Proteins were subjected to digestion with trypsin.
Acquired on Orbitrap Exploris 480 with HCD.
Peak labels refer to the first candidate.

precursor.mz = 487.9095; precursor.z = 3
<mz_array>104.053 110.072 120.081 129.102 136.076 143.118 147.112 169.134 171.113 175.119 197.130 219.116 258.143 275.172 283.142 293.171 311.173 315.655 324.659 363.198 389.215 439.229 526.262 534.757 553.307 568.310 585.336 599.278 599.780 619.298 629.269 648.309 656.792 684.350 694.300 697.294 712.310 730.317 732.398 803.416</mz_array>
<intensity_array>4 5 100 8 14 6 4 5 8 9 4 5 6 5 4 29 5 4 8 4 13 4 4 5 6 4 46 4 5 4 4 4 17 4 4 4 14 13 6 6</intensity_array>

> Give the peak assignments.
- y1 +K, 147.11
- y2 +Q, 275.17
- y3 +N, 389.22
- y5 +PV, 585.34
- y5++, 293.17
- y6 +F, 732.40
- b6, 629.27
- b7 +T, 730.32
- y1-H2O, 129.10
- y2-NH3, 258.14
- y5-NH3, 568.31
- b7-H2O, 712.31
- a2, 219.12
- internal PV-CO, 169.13
- internal PV, 197.13
- internal PVN, 311.17
- internal PVNQ, 439.23
- imm M, 104.05
- imm H, 110.07
- imm F, 120.08

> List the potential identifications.
M(ox)VTHGSTFPVNQK
Conf.: high
Other possibilities: nothing close

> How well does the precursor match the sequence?
Theory gives m/z 487.9100; the error is then -1.0 ppm.